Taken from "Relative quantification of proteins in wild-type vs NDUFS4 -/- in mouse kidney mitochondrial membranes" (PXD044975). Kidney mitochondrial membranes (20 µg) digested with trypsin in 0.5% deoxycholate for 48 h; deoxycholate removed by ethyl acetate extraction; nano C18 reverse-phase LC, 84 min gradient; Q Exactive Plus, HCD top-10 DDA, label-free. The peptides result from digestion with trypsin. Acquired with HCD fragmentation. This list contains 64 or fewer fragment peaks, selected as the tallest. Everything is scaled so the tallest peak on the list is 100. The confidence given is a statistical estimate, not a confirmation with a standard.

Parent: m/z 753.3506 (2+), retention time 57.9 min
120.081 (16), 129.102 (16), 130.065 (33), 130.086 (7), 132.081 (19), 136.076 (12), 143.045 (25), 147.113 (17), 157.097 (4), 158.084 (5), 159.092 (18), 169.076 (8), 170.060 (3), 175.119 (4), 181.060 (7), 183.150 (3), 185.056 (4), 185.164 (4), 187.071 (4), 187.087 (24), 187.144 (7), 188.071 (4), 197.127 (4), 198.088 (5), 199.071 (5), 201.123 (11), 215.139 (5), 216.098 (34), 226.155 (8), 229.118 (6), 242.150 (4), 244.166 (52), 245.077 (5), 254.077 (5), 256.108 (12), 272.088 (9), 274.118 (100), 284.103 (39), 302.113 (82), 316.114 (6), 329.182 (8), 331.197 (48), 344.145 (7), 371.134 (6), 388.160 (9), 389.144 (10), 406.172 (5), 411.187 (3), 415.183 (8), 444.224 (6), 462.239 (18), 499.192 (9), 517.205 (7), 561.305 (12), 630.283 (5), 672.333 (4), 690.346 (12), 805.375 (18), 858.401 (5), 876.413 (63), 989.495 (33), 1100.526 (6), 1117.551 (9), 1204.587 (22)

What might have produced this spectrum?
DWSQIADEVMSPK
ID confidence: confident

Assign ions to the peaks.
129.10 (y1-H2O), 130.09 (y1-NH3), 147.11 (y1), 159.09 (immonium W), 187.07 (AD internal), 198.09 (SQ-H2O internal), 201.12 (EV-CO internal), 216.10 (SQ internal), 226.16 (y2-H2O), 229.12 (EV internal), 242.15 (QI internal), 244.17 (y2), 245.08 (DE internal), 274.12 (a2), 284.10 (b2-H2O), 302.11 (b2), 316.11 (ADE internal), 329.18 (SQI internal), 331.20 (y3), 344.15 (DEV internal), 371.13 (b3-H2O), 389.14 (b3), 415.18 (ADEV internal), 444.22 (y4-H2O), 462.24 (y4), 499.19 (b4-H2O), 517.21 (b4), 561.31 (y5), 630.28 (b5), 672.33 (y6-H2O), 690.35 (y6), 805.38 (y7), 858.40 (y8-H2O), 876.41 (y8), 989.50 (y9), 1100.53 (y10-NH3), 1117.55 (y10), 1204.59 (y11)

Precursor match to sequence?
From the calculated m/z, 753.3507, an error of -0.1 ppm follows.

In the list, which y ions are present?
y1, y2, y3, y4, y5, y6, y7, y8, y9, y10 and y11.

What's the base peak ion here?
m/z 274.118 is identified as a2, representing the first 2 residues (DW), charge 1+, minus CO.

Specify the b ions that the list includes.
b2, b3, b4 and b5.